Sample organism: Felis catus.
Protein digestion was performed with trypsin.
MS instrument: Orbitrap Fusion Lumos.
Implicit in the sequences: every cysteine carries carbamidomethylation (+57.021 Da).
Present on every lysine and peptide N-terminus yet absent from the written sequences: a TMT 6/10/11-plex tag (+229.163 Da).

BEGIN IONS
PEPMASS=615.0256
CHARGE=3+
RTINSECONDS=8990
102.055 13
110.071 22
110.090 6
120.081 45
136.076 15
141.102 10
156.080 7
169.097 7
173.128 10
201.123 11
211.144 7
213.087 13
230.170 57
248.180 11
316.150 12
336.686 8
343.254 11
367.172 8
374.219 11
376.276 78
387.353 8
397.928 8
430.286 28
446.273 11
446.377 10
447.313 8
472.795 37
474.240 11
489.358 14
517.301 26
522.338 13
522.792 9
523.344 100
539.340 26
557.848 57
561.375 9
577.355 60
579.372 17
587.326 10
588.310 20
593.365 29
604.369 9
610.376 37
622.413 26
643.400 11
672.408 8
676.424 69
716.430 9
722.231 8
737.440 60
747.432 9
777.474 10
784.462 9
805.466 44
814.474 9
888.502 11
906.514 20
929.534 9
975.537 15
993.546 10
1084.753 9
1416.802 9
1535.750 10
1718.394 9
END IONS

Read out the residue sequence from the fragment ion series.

Precursor at m/z 615.0256 and 3+, hence neutral mass 1842.055 Da.

Start at 19.018 (water plus a proton) and follow the y series from the C-terminus:
y1 376.276: +357.258 = K(+229.16)
y2 523.344: +147.068 = F
y3 622.413: +99.069 = V
y4 737.440: +115.027 = D
Last y ion to MH+: 1105.62 = residues left unassigned

The b series is read from the N-terminus and starts from a proton (1.007):
b2 430.286: +429.279 = maybe L/I + S, or T + V, after taking off the terminal +229.16; order not shown
b3 577.355: +147.069 = F
b4 676.424: +99.069 = V
b5 805.466: +129.042 = E
b6 906.514: +101.048 = T
b7 993.546: +87.032 = S

Given the precursor mass, the b ion at 993.546 and the y ion at 737.440 break bonds that are 113.08 apart: L/I

The steps fix [gap 429.279]FVETSLDVFK, where a mass stands for residues that they leave open. L is written for L/I.

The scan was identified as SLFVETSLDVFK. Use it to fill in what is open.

429.279 Da is (tmt)-SL, whose residues add up to 429.279.
Calculated mass 1842.054 Da; observed 1842.055 Da.

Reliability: very strong
Peak assignments: {"102.06": "imm E", "120.08": "imm F", "173.13": "internal SL-CO", "201.12": "internal SL", "230.17": "whole tag", "316.15": "internal SLD", "376.28": "y1+", "430.29": "b2+", "523.34": "y2+", "577.36": "b3+", "622.41": "y3+", "676.42": "b4+", "737.44": "y4+", "777.47": "a5+", "805.47": "b5+", "888.50": "b6-H2O+", "906.51": "b6+", "975.54": "b7-H2O+", "993.55": "b7+"}